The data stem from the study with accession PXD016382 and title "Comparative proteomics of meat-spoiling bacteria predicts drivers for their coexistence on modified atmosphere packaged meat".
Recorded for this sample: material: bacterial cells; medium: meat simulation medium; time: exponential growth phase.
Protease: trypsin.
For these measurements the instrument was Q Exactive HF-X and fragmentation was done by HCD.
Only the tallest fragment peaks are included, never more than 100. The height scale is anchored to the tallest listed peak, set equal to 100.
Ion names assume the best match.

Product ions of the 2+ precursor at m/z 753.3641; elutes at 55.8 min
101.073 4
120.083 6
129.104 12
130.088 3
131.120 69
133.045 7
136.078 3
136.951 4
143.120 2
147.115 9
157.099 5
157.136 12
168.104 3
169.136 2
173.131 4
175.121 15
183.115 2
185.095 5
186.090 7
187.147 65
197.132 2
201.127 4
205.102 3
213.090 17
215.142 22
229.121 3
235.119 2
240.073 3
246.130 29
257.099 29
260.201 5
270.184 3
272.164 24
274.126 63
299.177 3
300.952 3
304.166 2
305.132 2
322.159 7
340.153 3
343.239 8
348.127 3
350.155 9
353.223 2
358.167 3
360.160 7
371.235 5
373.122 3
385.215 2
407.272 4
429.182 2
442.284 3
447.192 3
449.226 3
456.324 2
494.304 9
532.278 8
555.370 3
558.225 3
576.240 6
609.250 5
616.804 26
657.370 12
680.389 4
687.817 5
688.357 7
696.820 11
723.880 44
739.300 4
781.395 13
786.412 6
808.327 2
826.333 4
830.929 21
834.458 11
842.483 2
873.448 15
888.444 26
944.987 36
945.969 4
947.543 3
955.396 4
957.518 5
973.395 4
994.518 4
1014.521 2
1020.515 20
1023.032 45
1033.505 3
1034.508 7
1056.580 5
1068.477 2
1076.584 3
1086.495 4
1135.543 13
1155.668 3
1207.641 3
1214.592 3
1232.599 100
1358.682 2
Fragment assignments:
- 147.115: y1 +K
- 260.201: y2 +L
- 407.272: y3 +F
- 494.304: y4 +S
- 657.370: y5 +Y
- 786.412: y6 +E
- 873.448: y7 +S
- 1020.515: y8 +F
- 1135.543: y9 +D
- 1232.599: y10 +P
- 616.804: y10++
- 696.820: y11++ +C[Carbamidomethyl]
- 274.126: b2 +IC[Carbamidomethyl]
- 129.104: y1-H2O
- 130.088: y1-NH3
- 1214.592: y10-H2O
- 687.817: y11-H2O++
- 246.130: a2
- 360.160: int PDF
- 373.122: int C[Carbamidomethyl]PD
- 447.192: int PDFS
- 576.240: int PDFSE
- 739.300: int PDFSEY
- 120.083: immonium F
- 133.045: immonium C(cam)
- 136.078: immonium Y
Peptide call: IC[Carbamidomethyl]PDFSEYSFLK 99%
PTMs: carbamidomethylation on C2
Formula: C70H100N14O21S
Precursor error: +15.2 ppm
Share of listed intensity explained: 36%
Bonds covered: 11 of 11
Taxon: Carnobacterium divergens
Likely interfering peptide: WYVVDATDIPLGR, charge 2, m/z 752.90; its peaks: y1 175.121, b2 350.155, y4 442.284, b3 449.226, y5 555.370, y8 842.483, y9 957.518, y10 1056.580